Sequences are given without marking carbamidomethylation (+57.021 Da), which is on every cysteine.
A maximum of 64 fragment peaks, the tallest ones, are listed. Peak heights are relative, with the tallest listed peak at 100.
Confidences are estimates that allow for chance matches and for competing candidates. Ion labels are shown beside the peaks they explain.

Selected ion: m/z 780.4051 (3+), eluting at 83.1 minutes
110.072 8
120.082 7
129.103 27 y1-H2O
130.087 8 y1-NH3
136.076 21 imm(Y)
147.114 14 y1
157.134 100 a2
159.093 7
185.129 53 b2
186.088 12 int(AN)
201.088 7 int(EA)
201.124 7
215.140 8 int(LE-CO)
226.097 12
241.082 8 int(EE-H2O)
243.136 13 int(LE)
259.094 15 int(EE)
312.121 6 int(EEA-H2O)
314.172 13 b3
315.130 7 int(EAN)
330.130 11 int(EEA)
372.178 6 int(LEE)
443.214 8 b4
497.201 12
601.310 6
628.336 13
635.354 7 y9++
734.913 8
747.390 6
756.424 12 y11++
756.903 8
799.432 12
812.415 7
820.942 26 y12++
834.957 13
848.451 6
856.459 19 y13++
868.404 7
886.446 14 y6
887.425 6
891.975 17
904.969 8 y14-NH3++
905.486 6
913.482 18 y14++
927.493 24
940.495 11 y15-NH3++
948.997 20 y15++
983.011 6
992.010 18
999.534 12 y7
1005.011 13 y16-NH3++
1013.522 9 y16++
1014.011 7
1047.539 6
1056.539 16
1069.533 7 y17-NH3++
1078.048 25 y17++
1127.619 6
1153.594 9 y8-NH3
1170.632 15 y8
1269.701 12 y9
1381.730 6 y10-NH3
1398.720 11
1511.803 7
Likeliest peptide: ALEEANAELEVK[Carbamyl]IREYYQK
Reliability: strong
Other contenders: none found
PTMs: carbamylation on K12; Elemental formula: C103H163N27O35; Calculated mass: 2338.1805 Da; Precursor error: +5.5 ppm; Backbone bonds with an ion: 12 of 18; Source protein: Keratin, type I cytoskeletal 19-like (LOC110074850, A0ABM5GRU0); Position in protein: 170-188; Species: Pogona vitticeps

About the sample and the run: Species in the dataset: Anolis carolinensis and Pogona vitticeps. The sample: material: back skin. Proteolysis: trypsin. Run on Orbitrap Exploris 480, fragmented with HCD.